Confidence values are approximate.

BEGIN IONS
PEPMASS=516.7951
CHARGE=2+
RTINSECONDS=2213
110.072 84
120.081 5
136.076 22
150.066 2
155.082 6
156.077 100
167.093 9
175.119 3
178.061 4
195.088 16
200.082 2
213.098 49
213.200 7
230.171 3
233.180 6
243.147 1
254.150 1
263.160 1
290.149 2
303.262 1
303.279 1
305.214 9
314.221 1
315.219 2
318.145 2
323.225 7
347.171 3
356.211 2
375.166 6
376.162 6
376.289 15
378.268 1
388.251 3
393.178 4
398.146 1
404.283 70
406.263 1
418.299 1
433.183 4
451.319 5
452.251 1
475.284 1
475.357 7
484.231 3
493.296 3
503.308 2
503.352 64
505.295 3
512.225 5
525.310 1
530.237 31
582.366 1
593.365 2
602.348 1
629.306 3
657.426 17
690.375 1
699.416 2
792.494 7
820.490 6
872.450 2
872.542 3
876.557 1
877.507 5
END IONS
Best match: [+304.2071]-VVPGYGH [secure]
PTMs: a TMTpro tag on the N-terminus
Calculated mass: 1031.5725 Da
Cleavages seen: 6 of 6
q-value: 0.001
Species: Homo sapiens
Peptide ends: one end was not made by the enzyme
Stretches of unproven order: none
Annotation:
110.072  imm. H
136.076  imm. Y
155.082  int(PG)
156.077  y1
195.088  y2-H2O
213.098  y2
254.150  int(VPG)
305.214  intact tag
318.145  int(PGY)
375.166  int(PGYG)
376.162  y3
376.289  a1
404.283  b1
433.183  y4
475.357  a2
503.352  b2
530.237  y5
629.306  y6
657.426  b4
792.494  a5
820.490  b5
877.507  b6

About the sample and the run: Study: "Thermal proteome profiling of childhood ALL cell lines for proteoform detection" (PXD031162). Organism(s): Homo sapiens. The protease used was trypsin. The instrument in this experiment was Q Exactive HF; ions were fragmented by HCD.